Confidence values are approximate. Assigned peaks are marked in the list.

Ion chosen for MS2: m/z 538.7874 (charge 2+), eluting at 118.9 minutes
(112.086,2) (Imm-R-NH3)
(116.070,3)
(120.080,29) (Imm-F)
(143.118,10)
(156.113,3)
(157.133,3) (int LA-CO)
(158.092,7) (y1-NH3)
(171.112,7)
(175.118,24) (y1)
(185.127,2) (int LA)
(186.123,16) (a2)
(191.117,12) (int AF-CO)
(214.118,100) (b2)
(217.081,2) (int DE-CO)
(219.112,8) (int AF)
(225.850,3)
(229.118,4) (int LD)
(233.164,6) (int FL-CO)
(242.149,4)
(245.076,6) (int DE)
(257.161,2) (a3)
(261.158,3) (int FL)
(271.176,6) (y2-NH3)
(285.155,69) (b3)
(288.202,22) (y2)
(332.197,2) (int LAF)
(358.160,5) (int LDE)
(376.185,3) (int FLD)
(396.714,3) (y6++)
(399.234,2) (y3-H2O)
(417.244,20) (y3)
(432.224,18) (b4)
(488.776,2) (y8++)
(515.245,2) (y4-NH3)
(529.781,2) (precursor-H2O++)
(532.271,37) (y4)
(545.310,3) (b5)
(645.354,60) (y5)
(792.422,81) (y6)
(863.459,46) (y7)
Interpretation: [Carbamyl]-GLAFLDELR, 0.90
Modifications: carbamylation on the N-terminus
Error: -5.5 ppm
Share of listed intensity explained: 95%
Bonds covered: 8 of 8
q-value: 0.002
Protein match: AT-rich interactive domain-containing protein 2 (ARID2, Q68CP9)
Species: Homo sapiens
Measured neutral mass: 1075.560 Da
Residues whose order the peaks leave open: none

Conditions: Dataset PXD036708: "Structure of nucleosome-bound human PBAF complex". The sample analysed here came from Homo sapiens. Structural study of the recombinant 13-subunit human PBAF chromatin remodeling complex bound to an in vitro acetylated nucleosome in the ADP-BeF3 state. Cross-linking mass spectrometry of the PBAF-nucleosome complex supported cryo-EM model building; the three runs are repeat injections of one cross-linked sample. Digested with trypsin. Spectra were recorded on Q Exactive using HCD fragmentation.